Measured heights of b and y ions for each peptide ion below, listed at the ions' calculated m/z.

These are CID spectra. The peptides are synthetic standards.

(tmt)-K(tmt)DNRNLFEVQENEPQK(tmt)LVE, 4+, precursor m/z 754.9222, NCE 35
1071.625 / 0.010 [y7]
1038.050 / 0.330 [b13++]
973.528 / 0.060 [b12++]
957.209 / 0.040 [b18+++]
942.582 / 0.180 [y6]
924.187 / 0.160 [b17+++]
916.507 / 0.030 [b11++]
886.492 / 0.130 [b16+++]
851.986 / 0.030 [b10++]
787.956 / 0.030 [b9++]
767.406 / 0.050 [b15+++]
738.422 / 0.010 [b8++]
734.397 / 0.010 [y16+++]
724.720 / 0.020 [b14+++]
721.888 / 0.010 [y10++]
717.471 / 0.020 [y4]
702.455 / 0.010 [b2]
692.369 / 1.000 [b13+++]
673.901 / 0.010 [b7++]
649.355 / 0.110 [b12+++]
611.340 / 0.040 [b11+++]
568.326 / 0.050 [b10+++]
471.795 / 0.070 [y6++]
351.731 / 0.020 [b2++]

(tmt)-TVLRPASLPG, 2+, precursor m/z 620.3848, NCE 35
1067.677 / 0.520 [b8]
954.593 / 0.130 [b7]
909.552 / 0.320 [y9]
867.561 / 0.030 [b6]
810.483 / 0.230 [y8]
699.471 / 0.180 [b4]
697.399 / 0.100 [y7]
582.869 / 0.190 [b9++]
543.370 / 0.240 [b3]
541.298 / 0.070 [y6]
534.342 / 1.000 [b8++]
477.800 / 0.610 [b7++]
455.279 / 0.120 [y9++]
434.284 / 0.070 [b6++]
430.286 / 0.170 [b2]
398.766 / 0.020 [b5++]
331.218 / 0.170 [b1]
286.176 / 0.030 [y3]
173.092 / 0.020 [y2]

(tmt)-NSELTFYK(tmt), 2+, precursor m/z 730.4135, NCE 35
1116.614 / 0.330 [y7]
1084.551 / 0.260 [b7]
1029.582 / 0.200 [y6]
921.488 / 0.350 [b6]
900.539 / 0.660 [y5]
787.455 / 0.770 [y4]
774.419 / 0.440 [b5]
686.407 / 0.590 [y3]
673.372 / 0.550 [b4]
560.288 / 1.000 [b3]
539.339 / 0.680 [y2]
515.295 / 0.020 [y6++]
431.245 / 0.230 [b2]
376.276 / 0.450 [y1]
344.213 / 0.300 [b1]

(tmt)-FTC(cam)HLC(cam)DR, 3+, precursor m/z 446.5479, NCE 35
775.376 / 0.120 [b4]
700.320 / 0.100 [y5]
638.317 / 0.410 [b3]
582.262 / 1.000 [b7++]
563.261 / 0.730 [y4]
524.749 / 0.100 [b6++]
478.286 / 0.070 [b2]
450.177 / 0.050 [y3]
430.679 / 0.260 [y6++]
388.192 / 0.840 [b4++]
377.239 / 0.070 [b1]
350.663 / 0.200 [y5++]
290.146 / 0.080 [y2]
282.134 / 0.050 [y4++]
175.119 / 0.290 [y1]

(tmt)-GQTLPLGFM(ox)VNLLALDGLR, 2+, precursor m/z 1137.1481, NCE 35
1987.104 / 0.010 [y18]
1929.072 / 0.490 [b16]
1859.046 / 0.050 [y17]
1814.045 / 0.040 [b15]
1757.998 / 0.070 [y16]
1700.961 / 0.060 [b14]
1644.914 / 0.890 [y15]
1629.924 / 0.100 [b13]
1547.861 / 0.040 [y14]
1516.839 / 0.050 [b12]
1434.777 / 0.180 [y13]
1403.755 / 0.040 [b11]
1377.756 / 0.040 [y12]
1289.713 / 0.040 [b10]
1230.688 / 0.070 [y11]
1190.644 / 0.050 [b9]
1083.652 / 0.160 [y10]
1043.609 / 0.170 [b8]
984.584 / 0.100 [y9]
896.540 / 0.090 [b7]
879.503 / 0.020 [y16++]
870.541 / 0.060 [y8]
839.519 / 0.240 [b6]
822.961 / 0.040 [y15++]
757.457 / 0.080 [y7]
726.435 / 0.080 [b5]
644.373 / 0.110 [y6]
629.382 / 1.000 [b4]
573.336 / 0.060 [y5]
516.298 / 0.420 [b3]
460.251 / 0.050 [y4]
415.250 / 0.160 [b2]
345.224 / 0.350 [y3]

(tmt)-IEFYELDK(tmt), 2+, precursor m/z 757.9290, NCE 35
1172.604 / 0.390 [y7]
1139.582 / 1.000 [b7]
1043.561 / 0.300 [y6]
1024.555 / 0.150 [b6]
911.471 / 0.300 [b5]
896.493 / 0.270 [y5]
782.429 / 0.170 [b4]
733.429 / 0.200 [y4]
619.365 / 0.220 [b3]
604.387 / 0.220 [y3]
491.303 / 0.120 [y2]
472.297 / 0.330 [b2]
448.750 / 0.010 [y5++]
376.276 / 0.870 [y1]
343.254 / 0.170 [b1]

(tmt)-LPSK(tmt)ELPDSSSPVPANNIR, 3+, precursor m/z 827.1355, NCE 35
1796.021 / 0.020 [b13]
1599.899 / 0.010 [b11]
1595.802 / 0.010 [y15]
1466.760 / 0.060 [y14]
1425.835 / 0.010 [b9]
1353.676 / 0.310 [y13]
1338.803 / 0.020 [b8]
1256.623 / 0.040 [y12]
1153.144 / 0.110 [b18++]
1141.596 / 0.650 [y11]
1126.724 / 0.130 [b6]
1069.076 / 0.630 [y18++]
1054.564 / 0.090 [y10]
1039.580 / 0.020 [b16++]
1020.550 / 0.030 [y17++]
1013.640 / 0.070 [b5]
982.559 / 0.040 [b15++]
967.532 / 0.140 [y9]
947.040 / 0.010 [b14++]
898.514 / 0.280 [b13++]
884.597 / 0.080 [b4]
880.500 / 0.440 [y8]
848.980 / 0.030 [b12++]
800.453 / 0.270 [b11++]
798.405 / 0.040 [y15++]
783.447 / 0.050 [y7]
756.937 / 0.140 [b10++]
733.884 / 0.030 [y14++]
713.421 / 0.130 [b9++]
684.379 / 0.430 [y6]
677.341 / 0.070 [y13++]
669.905 / 1.000 [b8++]
628.815 / 0.010 [y12++]
612.392 / 0.030 [b7++]
587.326 / 0.030 [y5]
563.865 / 0.500 [b6++]
527.339 / 0.010 [b3]
516.289 / 0.020 [y4]
507.323 / 0.590 [b5++]
442.802 / 0.040 [b4++]
440.307 / 0.010 [b2]
402.246 / 0.010 [y3]
343.254 / 0.240 [b1]
342.693 / 0.030 [y6++]